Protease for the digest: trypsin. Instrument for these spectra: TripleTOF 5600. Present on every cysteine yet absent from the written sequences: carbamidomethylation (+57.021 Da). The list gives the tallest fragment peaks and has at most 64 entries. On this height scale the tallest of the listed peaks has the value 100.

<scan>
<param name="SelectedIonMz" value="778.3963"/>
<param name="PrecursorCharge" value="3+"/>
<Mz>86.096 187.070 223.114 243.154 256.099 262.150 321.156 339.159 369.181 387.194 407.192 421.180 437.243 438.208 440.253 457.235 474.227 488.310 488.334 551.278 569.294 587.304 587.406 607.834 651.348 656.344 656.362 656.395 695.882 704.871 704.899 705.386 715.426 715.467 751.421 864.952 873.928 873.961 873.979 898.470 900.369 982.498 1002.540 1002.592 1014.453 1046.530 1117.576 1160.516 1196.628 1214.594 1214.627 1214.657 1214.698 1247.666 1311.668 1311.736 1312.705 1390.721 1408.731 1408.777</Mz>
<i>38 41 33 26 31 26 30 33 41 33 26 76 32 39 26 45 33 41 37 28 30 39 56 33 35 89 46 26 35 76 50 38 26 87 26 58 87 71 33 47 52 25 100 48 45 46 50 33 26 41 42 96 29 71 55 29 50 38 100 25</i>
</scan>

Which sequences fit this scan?
GESLSLPGPSPPPDGTEQVIISR (probable, 90%)

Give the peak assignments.
262.150 y2+, 488.310 y4+, 1002.540 y9+, 1117.576 y10+, 1214.627 y11+, 607.834 y11++, 1311.668 y12+, 656.344 y12++, 1408.731 y13+, 704.871 y13++, 873.961 y17++, 187.070 b2+, 387.194 b4+, 474.227 b5+, 587.304 b6+, 1196.628 y11-H2O+, 1390.721 y13-H2O+, 695.882 y13-H2O++, 864.952 y17-H2O++, 369.181 b4-H2O+, 569.294 b6-H2O+, 407.192 int PPPD, 86.096 imm L/I

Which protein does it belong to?
Protein Niban 1 (NIBAN1, Q9BZQ8), residues 637 to 659.

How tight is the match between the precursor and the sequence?
By calculation the m/z is 778.4043, which means an error of -10.3 ppm.

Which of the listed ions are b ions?
b2, b4, b5 and b6.